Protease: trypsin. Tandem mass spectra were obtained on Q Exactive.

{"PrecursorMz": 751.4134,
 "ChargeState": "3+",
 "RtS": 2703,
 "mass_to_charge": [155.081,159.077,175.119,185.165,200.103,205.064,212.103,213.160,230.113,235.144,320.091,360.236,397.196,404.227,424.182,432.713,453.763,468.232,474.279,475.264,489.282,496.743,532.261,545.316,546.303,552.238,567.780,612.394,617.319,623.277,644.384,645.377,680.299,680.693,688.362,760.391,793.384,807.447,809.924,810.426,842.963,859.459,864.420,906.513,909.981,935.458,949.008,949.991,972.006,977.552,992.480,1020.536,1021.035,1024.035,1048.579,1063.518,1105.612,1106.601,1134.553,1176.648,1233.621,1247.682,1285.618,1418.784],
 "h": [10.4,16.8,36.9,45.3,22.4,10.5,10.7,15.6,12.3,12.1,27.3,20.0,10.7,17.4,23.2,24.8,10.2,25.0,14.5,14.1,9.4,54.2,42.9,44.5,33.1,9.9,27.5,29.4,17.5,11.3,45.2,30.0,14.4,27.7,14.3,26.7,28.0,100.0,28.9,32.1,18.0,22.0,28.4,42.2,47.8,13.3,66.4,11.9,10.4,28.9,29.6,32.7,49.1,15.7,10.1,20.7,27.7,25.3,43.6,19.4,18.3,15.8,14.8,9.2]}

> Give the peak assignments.
807.447 = y7, 1021.035 = y22++ isotope, 185.165 = a2, 644.384 = y6, 545.316 = y5, 906.513 = y8, 175.119 = y1, 1020.536 = y22++, 977.552 = y9, 680.693 = y22+++, 1105.612 = y11, 424.182 = int(PGGPD), 200.103 = int(AAG), 360.236 = y3, 1176.648 = y12, 404.227 = y7++, 1247.682 = y13, 213.160 = b2, 474.279 = y4, 212.103 = int(PGG), 972.006 = y21++, 453.763 = y8++, 552.238 = int(PGGPDQ), 489.282 = y9++

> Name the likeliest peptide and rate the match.
VLPGGPDQAGLAAGAAVYVANGKR (secure)